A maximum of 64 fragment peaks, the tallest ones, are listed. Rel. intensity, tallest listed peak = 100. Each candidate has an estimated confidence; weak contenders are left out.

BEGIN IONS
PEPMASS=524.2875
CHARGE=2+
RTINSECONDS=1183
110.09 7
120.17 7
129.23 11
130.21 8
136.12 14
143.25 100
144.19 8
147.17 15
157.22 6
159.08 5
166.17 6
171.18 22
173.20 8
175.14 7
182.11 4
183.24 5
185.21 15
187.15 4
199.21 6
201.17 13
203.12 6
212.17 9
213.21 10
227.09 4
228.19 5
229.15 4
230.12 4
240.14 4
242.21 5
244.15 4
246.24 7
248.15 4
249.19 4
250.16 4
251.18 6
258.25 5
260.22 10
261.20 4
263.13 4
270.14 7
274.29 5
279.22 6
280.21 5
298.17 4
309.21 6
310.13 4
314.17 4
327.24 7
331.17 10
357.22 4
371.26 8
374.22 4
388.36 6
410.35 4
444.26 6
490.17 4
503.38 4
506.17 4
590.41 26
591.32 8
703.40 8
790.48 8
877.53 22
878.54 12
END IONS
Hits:
- GISSISDQLK [0.99]
Mods: none | Chemical formula: C44H78N12O17 | Theoretical neutral mass: 1046.5608 Da | Precursor mass error: -0.3 ppm | Cleavages seen: 8 of 9 | Taxon: Apis mellifera | Order not fixed by the main ion series: G1-I2
Labelled peaks: [(129.23, "y1-H2O"), (143.25, "a2"), (147.17, "y1"), (171.18, "b2"), (230.12, "a3"), (240.14, "b3-H2O"), (242.21, "y2-H2O"), (258.25, "b3"), (260.22, "y2"), (327.24, "b4-H2O"), (371.26, "y3-NH3"), (388.36, "y3"), (503.38, "y4"), (590.41, "y5"), (591.32, "y5 13C"), (703.40, "y6"), (790.48, "y7"), (877.53, "y8"), (878.54, "y8 13C")]

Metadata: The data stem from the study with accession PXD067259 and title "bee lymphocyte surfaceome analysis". The sample comes from Apis mellifera. The sample: material: hemocytes; extract: cell-surface tryptic shaving peptides. Proteins were proteolysed with trypsin. Instrument and fragmentation method: Orbitrap Exploris 240, HCD. MS2 resolution: low (0.5 m/z tolerance).